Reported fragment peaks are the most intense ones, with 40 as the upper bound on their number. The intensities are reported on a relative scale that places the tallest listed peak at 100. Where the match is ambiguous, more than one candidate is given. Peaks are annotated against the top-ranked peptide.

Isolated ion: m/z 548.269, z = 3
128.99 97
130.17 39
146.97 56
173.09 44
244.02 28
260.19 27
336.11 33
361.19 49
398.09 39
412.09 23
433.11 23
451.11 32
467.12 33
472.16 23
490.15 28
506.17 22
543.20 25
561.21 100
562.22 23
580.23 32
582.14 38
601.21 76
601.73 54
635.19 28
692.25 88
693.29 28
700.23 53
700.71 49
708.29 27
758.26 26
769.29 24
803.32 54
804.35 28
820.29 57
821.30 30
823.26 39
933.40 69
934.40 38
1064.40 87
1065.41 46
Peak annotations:
* 128.99 = b2
* 146.97 = y1
* 244.02 = b3
* 260.19 = y2
* 361.19 = y3
* 412.09 = b8(2+)
* 472.16 = y4-18
* 490.15 = y4
* 543.20 = y5-18
* 561.21 = y5
* 562.22 = y5 13C
* 601.21 = y10(2+)
* 692.25 = y6
* 693.29 = y6 13C
* 700.23 = y12(2+)
* 758.26 = y13(2+)
* 820.29 = y7
* 821.30 = y7 13C
* 823.26 = b8
* 933.40 = y8
* 934.40 = y8 13C
* 1064.40 = y9
* 1065.41 = y9 13C
Interpretation: GADPTHMIQMAETLK
Estimated confidence: 99%
Modifications: none; Explained intensity: 65%; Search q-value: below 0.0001; Residues whose order the peaks leave open: G1-A2, P4-T5

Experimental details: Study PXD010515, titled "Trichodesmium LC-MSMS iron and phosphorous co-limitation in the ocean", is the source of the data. In terms of species, the sample is from Trichodesmium erythraeum IMS101. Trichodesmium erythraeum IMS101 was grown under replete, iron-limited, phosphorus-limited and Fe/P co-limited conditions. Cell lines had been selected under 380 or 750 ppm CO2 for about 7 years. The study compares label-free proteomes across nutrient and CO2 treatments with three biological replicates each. Recorded for this sample: strain: IMS101. Peptides were generated by digestion with trypsin. Mass spectrometer used: Orbitrap Fusion. MS2 resolution: low (0.5 m/z tolerance).